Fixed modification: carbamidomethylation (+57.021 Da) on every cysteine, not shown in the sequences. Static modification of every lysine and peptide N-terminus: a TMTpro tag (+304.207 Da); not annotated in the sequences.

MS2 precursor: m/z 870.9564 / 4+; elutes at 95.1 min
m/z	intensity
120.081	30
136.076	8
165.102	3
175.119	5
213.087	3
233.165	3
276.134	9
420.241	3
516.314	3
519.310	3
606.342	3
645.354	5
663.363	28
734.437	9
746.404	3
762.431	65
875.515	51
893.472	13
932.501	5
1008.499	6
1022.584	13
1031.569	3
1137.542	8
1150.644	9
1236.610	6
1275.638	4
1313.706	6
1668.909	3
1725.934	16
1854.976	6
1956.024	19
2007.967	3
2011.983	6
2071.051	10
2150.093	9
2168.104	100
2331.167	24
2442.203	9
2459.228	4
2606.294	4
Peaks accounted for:
175.119: y1
516.314: y4
645.354: y5
746.404: y6
893.472: y7
1008.499: y8
1137.542: y9
1236.610: y10
1668.909: y11
1725.934: y12
1854.976: y13
1956.024: y14
2071.051: y15
2168.104: y16
2331.167: y17
2459.228: y18
2606.294: y19
420.241: b1
519.310: b2
606.342: b3
663.363: b4
762.431: b5
875.515: b6
1022.584: b7
1150.644: b8
1313.706: b9
2150.093: y16-H2O
2442.203: y18-NH3
734.437: a5
213.087: int(PD)
276.134: int(FQ)
932.501: int(PDTEGK)
120.081: imm F
136.076: imm Y
Top hit: DVSGVLFQYPDTEGKVEDFTELVER
Chance of being right: 99%
Modified residues: only the fixed ones
Formula: C144[13C]14H244N32[15N]4O51
Theoretical neutral mass: 3479.7957 Da
Precursor mass error: +0.2 ppm
Explained intensity: 96%
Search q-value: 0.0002
Neutral mass: 3479.796 Da
Order taken from the database: L22-E24

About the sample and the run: Source organism: Rattus norvegicus. Experimental condition: material: hippocampus; time: young adult (8 weeks old at start); tmt mix: ethanol gavage and water gavage rats; fraction: 21. Proteins were subjected to digestion with trypsin. Measured on Q Exactive HF.